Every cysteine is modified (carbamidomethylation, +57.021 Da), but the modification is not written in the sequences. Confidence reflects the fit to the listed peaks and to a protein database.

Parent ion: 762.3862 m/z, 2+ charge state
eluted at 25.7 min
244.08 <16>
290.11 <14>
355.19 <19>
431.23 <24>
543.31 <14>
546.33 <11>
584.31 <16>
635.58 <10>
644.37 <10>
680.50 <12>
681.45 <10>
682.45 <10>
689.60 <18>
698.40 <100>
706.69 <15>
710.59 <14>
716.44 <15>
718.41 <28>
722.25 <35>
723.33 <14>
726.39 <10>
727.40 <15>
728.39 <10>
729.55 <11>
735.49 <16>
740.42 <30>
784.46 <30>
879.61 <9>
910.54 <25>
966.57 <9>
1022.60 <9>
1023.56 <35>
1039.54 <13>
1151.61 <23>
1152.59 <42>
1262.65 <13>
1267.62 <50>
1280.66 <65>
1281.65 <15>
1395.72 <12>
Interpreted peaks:
- 244.08: y2 +PK
- 716.44: y6
- 879.61: y7 +Y
- 966.57: y8 +S
- 1023.56: y9 +G
- 1152.59: y10 +E
- 1267.62: y11 +D
- 1395.72: y12 +K
- 698.40: y12²⁺
- 1022.60: b9
- 1151.61: b10 +E
- 1280.66: b11 +E
- 431.23: y7-H2O²⁺
- 1262.65: b11-H2O
- 355.19: b3-NH3 or y3-H2O
- 689.60: b12²⁺ or y12-H2O²⁺
- 1281.65: b11 13C
ID: KKDEGSYTLEEPK - 99%
Mods: none
Elemental formula: C66H106N16O25
Monoisotopic mass: 1522.7515 Da
Mass error: +4.2 ppm
Explained intensity: 56%
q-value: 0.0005

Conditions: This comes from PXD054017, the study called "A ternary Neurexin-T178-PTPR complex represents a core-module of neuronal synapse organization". Organisms in this study: Mus musculus and Rattus norvegicus. Conditions of this sample: material: brain membrane fraction; treatment: affinity purification with anti-NRX1-3; method: Orbitrap Elite, CID top10. The proteins had been digested by trypsin. The data were collected using CID fragmentation. Fragment m/z values are accurate only to about 0.5.